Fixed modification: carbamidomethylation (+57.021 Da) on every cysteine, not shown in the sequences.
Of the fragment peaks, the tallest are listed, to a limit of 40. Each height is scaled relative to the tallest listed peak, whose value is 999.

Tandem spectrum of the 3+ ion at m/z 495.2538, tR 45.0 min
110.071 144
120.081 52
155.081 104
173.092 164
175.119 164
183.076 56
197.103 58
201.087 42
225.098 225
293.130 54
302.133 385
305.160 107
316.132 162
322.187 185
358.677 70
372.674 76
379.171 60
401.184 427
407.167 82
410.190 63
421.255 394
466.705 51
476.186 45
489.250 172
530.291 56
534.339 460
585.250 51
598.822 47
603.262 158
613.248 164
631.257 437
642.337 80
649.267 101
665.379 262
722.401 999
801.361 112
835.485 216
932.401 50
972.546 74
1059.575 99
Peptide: EASHSHLGMLVFR
Est. probability: 99%
Could also be: nothing close
PTMs: none
Mass error: -0.4 ppm
Protein match: Chondroitin sulfate N-acetylgalactosaminyltransferase 2 (CSGALNACT2, Q8N6G5)
Observed mass: 1482.740 Da
Order taken from the database: E1-A2
Assigned peaks: y1 at 175.119; y2 at 322.187; y3 at 421.255; y4 at 534.339; y5 at 665.379; y6 at 722.401; y7 at 835.485; y8 at 972.546; y9 at 1059.575; y9²⁺ at 530.291; y10²⁺ at 598.822; y11²⁺ at 642.337; b2 at 201.087; b6 at 649.267; b8²⁺ at 410.190; y2-NH3 at 305.160; b2-H2O at 183.076; b4-H2O at 407.167; b6-H2O at 631.257; b6-H2O²⁺ at 316.132; b7-H2O²⁺ at 372.674; b8-H2O at 801.361; b8-H2O²⁺ at 401.184; b9-H2O at 932.401; b9-H2O²⁺ at 466.705; a2 at 173.092; parent-H2O³⁺ at 489.250; int. SH-CO at 197.103; int. SH at 225.098; imm H at 110.071; imm F at 120.081

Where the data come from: Organism of origin: Homo sapiens. Fragmentation type: HCD.